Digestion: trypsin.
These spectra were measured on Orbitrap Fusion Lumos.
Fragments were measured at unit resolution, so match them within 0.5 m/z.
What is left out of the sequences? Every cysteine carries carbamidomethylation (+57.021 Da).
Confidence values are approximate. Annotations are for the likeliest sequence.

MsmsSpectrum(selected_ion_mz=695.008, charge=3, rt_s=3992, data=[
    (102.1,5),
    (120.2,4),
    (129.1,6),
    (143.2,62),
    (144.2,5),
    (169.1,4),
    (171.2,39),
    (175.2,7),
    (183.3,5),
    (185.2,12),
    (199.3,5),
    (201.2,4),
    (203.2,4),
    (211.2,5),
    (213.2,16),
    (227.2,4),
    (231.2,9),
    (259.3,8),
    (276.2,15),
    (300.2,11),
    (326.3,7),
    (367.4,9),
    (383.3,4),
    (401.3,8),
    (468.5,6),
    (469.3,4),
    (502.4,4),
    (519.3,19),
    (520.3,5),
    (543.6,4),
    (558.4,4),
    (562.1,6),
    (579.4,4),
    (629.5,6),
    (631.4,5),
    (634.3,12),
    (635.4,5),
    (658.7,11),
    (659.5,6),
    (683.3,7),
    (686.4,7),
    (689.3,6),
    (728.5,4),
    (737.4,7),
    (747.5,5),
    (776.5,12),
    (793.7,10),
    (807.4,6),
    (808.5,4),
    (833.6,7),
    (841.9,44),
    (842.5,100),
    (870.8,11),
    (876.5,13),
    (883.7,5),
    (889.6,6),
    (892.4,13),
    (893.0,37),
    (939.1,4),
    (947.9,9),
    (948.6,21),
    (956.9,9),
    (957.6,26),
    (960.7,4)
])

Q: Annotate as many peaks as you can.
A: [(175.2, "y1+"), (276.2, "y2+"), (203.2, "y3++"), (519.3, "y4+"), (634.3, "y5+"), (747.5, "y6+"), (876.5, "y7+"), (658.7, "y11++"), (793.7, "y13++"), (841.9, "y14++"), (892.4, "y15++"), (956.9, "y16++"), (171.2, "b2+"), (300.2, "b3+"), (401.3, "b4+"), (383.3, "b4-H2O+"), (143.2, "a2+"), (520.3, "y4+ 13C"), (635.4, "y5+ 13C")]

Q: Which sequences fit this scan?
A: GLETPLRPPMDELDNETR [secure, 99%]